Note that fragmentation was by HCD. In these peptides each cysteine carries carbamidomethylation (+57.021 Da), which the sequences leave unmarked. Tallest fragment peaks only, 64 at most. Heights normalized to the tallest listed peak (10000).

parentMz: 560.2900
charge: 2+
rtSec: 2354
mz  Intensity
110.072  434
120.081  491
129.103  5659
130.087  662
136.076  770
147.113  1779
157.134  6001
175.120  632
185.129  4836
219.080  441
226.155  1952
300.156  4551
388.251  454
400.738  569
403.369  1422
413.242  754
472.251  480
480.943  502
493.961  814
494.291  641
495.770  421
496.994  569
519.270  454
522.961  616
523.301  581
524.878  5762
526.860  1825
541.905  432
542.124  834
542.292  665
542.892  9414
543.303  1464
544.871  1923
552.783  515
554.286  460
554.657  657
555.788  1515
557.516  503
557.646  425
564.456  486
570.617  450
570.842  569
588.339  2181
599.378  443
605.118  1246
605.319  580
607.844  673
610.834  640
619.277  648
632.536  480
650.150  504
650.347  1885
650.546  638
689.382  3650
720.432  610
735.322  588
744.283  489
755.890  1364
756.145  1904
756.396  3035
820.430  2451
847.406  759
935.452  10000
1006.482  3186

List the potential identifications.
LADMTAELQK 99%

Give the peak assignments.
ion	m/z
y1	147.113
y3	388.251
y5	588.339
y6	689.382
y7	820.430
y8	935.452
y9	1006.482
b2	185.129
b3	300.156
y1-H2O	129.103
y1-NH3	130.087
a2	157.134

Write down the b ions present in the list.
b2 and b3.

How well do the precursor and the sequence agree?
Expected m/z 560.2894; deviation +1.1 ppm.

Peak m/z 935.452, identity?
Identity of m/z 935.452: y8 - the last 8 residues (DMTAELQK), charge 1+.

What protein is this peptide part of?
Signal-transducing adaptor protein 2 (STAP2, Q9UGK3), residues 384 to 393.